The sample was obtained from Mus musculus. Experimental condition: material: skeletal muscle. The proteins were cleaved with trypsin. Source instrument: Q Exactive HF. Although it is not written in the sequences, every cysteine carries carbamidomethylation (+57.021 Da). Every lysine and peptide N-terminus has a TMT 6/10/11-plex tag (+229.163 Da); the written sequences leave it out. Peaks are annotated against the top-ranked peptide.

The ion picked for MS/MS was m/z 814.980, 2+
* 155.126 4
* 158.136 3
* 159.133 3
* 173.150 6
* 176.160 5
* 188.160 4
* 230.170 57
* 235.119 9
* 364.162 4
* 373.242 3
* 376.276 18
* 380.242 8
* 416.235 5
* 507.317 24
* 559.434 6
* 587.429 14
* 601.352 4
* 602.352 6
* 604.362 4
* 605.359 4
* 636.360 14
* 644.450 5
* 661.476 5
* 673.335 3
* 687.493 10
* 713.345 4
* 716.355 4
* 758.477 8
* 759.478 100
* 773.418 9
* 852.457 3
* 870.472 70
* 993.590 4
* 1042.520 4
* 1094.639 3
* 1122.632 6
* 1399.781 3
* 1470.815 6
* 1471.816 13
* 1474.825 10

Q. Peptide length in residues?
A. Residue count: 8.

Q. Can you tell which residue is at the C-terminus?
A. Lysine, symbol K.

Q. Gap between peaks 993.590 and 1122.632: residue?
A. The distance between the peaks is 129.042, which fits the residue mass of glutamate (E), 129.043.

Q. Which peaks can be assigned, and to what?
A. 376.276 -> y1+ +K; 507.317 -> y2+ +M; 636.360 -> y3+ +E; 773.418 -> y4+ +H; 870.472 -> y5+ +P; 1042.520 -> y7+ +GD; 587.429 -> b1+ +K; 644.450 -> b2+ +G; 759.478 -> b3+ +D; 993.590 -> b5+ +PH; 1122.632 -> b6+ +E; 852.457 -> y5-H2O+; 559.434 -> a1+; 1094.639 -> a6+; 235.119 -> PH internal; 364.162 -> PHE internal; 230.170 -> tag ion

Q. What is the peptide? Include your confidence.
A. KGDPHEMK [0.99]

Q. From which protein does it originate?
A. NADH dehydrogenase [ubiquinone] 1 alpha subcomplex subunit 10, mitochondrial (Ndufa10, Q99LC3), residues 221 to 228.

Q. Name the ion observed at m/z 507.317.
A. m/z 507.317, ion y2+, the last 2 residues (MK), charge 1+.

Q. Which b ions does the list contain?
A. b1, b2, b3, b5 and b6.